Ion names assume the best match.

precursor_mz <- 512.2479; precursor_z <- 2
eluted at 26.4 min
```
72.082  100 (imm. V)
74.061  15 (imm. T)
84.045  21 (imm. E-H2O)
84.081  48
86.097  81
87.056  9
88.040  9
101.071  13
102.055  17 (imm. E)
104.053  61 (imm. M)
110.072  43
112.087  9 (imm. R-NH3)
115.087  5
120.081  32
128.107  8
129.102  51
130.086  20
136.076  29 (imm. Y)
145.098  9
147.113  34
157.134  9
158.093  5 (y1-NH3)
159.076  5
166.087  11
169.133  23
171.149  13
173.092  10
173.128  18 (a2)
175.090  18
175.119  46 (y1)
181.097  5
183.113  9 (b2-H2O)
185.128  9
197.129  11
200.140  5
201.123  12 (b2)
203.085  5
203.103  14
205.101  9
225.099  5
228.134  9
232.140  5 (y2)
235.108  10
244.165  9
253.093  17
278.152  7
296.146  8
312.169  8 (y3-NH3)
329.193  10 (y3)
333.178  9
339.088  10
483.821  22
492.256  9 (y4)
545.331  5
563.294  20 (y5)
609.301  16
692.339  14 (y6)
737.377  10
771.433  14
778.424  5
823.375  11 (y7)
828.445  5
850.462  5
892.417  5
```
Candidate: VTMEAYPGR (99%)
PTMs: none; Molecular formula: C44H70N12O14S; Theoretical neutral mass: 1022.4855 Da; Precursor error: -4.2 ppm; Intensity explained: 38%; Cleavages seen: 7 of 8; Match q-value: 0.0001; Source protein: Macrolide-specific efflux protein MacA (MXAN_4200, Q1D4P8); Position in protein: 236-244; Protein's organism: Myxococcus xanthus

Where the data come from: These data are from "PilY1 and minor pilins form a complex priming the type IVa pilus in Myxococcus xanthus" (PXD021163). Sample organism: Myxococcus xanthus DK 1622. Experimental condition: strain: DK1622 derivative. Peptides were generated by digestion with trypsin. The instrument was Q Exactive.